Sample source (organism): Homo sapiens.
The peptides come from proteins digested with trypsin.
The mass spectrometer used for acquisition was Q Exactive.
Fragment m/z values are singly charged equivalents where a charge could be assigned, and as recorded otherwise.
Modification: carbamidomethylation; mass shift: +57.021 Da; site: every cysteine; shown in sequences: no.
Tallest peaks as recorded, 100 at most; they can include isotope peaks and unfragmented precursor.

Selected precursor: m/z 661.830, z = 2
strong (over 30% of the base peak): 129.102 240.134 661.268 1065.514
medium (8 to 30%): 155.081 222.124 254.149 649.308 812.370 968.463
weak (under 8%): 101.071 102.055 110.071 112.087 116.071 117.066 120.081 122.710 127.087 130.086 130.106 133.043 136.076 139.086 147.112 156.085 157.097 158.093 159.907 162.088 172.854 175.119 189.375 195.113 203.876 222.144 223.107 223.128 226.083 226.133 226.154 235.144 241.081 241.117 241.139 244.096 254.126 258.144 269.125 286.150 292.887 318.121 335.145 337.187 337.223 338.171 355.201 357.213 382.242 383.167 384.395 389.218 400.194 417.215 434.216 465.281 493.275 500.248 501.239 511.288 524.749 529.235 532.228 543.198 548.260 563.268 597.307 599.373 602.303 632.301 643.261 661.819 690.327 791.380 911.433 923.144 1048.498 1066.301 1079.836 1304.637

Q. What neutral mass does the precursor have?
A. With 1.00728 as the proton mass, (m/z − 1.00728) × 2 = 1321.645 Da.

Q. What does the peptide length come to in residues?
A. It contains 11 residues.

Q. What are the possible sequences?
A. EKPGVYTNVCR
Confidence in the match: almost certain
Other possibilities: none found

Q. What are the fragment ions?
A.
102.055,a1
112.087,imm. R-NH3
127.087,internal-PG-CO
129.102,internal-GV-CO
130.106,internal-GV-CO isotope
133.043,imm. C(cam)
136.076,imm. Y
155.081,internal-PG
156.085,internal-PG isotope
157.097,internal-GV
158.093,y1-NH3
175.119,y1
226.154,internal-KP
240.134,b2-H2O
241.117,b2-NH3
241.139,b2-H2O isotope
254.149,internal-PGV
258.144,b2
318.121,y2-NH3
335.145,y2
337.187,b3-H2O
338.171,b3-NH3
355.201,b3
382.242,internal-KPGV
417.215,internal-PGVY
434.216,y3
493.275,b5-H2O
511.288,b5
524.749,y9-NH3²⁺
548.260,y4
597.307,y10²⁺
632.301,internal-PGVYTN
649.308,y5
812.370,y6
911.433,y7
968.463,y8
1065.514,y9